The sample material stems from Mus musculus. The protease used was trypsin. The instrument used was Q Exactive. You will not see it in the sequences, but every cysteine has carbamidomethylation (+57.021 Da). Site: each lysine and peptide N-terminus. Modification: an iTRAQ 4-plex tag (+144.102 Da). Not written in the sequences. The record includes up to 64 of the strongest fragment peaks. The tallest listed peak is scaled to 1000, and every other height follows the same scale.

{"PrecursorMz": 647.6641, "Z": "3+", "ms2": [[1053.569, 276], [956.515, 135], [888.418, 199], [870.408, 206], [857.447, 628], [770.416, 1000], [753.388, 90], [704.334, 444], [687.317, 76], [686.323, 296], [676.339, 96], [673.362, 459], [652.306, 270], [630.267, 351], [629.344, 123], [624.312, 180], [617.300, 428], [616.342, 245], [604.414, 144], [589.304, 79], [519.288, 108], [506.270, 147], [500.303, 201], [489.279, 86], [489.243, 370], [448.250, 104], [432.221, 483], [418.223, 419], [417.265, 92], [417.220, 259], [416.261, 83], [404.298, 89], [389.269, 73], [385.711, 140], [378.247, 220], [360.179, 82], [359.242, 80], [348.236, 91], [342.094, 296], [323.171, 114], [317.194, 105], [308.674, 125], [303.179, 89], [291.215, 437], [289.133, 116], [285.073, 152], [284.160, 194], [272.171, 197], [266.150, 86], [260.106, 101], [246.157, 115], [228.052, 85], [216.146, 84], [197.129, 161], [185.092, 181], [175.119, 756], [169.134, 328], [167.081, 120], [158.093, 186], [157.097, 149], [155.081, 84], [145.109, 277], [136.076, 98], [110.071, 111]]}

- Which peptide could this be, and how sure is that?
  ATN[Deamidated]GQSPSPVSPGPASVSR (prob. 0.99)

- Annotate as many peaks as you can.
  175.119 y1, 448.250 y4, 519.288 y5, 616.342 y6, 308.674 y6++, 673.362 y7, 770.416 y8, 385.711 y8++, 857.447 y9, 956.515 y10, 1053.569 y11, 216.146 b1, 317.194 b2, 432.221 b3, 489.243 b4, 617.300 b5, 704.334 b6, 888.418 b8, 158.093 y1-NH3, 753.388 y8-NH3, 686.323 b6-H2O, 870.408 b8-H2O, 589.304 a5, 676.339 a6, 155.081 PG internal, 157.097 SP-CO internal, 167.081 SP-H2O internal, 169.134 PV-CO internal, 185.092 SP internal, 197.129 PV internal, 266.150 SPV-H2O internal, 284.160 SPV internal, 323.171 PGPA internal, 145.109 cleaved tag

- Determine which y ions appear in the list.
  y1, y4, y5, y6, y7, y8, y9, y10 and y11.

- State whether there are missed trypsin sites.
  It has none.

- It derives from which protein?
  Receptor accessory protein 6 (Reep6, D3YTR1), residues 362 to 380.